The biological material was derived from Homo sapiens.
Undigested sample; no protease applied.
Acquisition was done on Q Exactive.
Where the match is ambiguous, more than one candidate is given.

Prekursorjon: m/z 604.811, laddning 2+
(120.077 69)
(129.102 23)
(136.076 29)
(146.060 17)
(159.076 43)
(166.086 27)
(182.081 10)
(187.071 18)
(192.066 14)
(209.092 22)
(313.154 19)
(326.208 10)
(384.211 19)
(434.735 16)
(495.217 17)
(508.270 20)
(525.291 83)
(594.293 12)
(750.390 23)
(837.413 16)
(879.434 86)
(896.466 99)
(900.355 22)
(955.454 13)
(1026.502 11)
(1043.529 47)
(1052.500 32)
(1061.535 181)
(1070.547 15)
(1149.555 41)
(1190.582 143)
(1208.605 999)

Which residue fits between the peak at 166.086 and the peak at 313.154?
gap=147.068; residue=phenylalanine (F); residue mass=147.068

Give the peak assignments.
y1 = 166.086 | y2 = 313.154 | y7 = 955.454 | y8 = 1052.500 | b4 = 525.291 | b6(2+) = 384.211 | b7 = 896.466 | b8 = 1043.529 | b4-NH3 = 508.270 | b6-NH3 = 750.390 | b7-NH3 = 879.434 | b8-NH3 = 1026.502 | precursor = 1208.605

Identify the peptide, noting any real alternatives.
RPRDLEEFF [confident, 99%]

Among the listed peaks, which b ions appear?
b4, b6, b7 and b8.

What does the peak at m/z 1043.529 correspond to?
m/z 1043.529 is b8: the first 8 residues (RPRDLEEF), charge 1+.

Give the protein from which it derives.
RNA-binding protein 39 (RBM39, Q14498), residues 165 to 173.